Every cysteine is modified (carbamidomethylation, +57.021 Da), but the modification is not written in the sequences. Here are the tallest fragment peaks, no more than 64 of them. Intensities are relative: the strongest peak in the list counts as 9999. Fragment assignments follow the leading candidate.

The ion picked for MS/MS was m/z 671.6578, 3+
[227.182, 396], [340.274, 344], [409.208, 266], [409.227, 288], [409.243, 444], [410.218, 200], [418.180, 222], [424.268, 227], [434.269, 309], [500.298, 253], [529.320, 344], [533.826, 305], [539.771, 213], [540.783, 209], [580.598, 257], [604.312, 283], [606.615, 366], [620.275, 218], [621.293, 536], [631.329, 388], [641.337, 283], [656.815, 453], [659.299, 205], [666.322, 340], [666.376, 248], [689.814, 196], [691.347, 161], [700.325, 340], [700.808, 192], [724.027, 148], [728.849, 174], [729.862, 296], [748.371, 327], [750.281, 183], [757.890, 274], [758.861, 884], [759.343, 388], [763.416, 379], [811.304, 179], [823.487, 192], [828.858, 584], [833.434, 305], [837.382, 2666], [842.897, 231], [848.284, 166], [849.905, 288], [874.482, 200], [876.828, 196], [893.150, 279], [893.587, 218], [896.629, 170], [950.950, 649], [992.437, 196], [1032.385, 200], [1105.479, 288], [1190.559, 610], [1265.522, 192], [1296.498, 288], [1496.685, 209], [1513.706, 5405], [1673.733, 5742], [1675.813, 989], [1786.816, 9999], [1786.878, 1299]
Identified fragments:
- 409.227: y3 +YAR
- 539.771: y8^2
- 621.293: y9^2 +Y
- 656.815: y10^2 +A
- 700.325: y11^2 +S
- 728.849: y12^2 +G
- 1513.706: y13 +G
- 1673.733: y14 +C
- 837.382: y14^2
- 1786.816: y15 +I
- 227.182: b2 +LL
- 500.298: b4 +IC
- 1496.685: y13-NH3
- 828.858: y14-NH3^2
Top candidate: LLICGGSAYPRDWDYAR 90%
Modifications: only the fixed ones
Theoretical neutral mass: 2011.9574 Da
Matched intensity: 63%
Cleavages seen: 9 of 16
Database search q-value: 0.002
Order not fixed by the main ion series: P10-D14, Y15-R17

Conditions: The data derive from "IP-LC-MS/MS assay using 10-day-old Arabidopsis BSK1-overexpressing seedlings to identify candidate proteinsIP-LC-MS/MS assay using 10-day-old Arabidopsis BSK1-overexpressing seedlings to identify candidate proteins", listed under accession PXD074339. Sampled organism(s): Arabidopsis thaliana. Experimental condition: material: seedlings; time: 10 days; extract: anti-GFP immunoprecipitation. Proteolytic enzyme: trypsin. Spectra from timsTOF Pro, fragmentation method CID.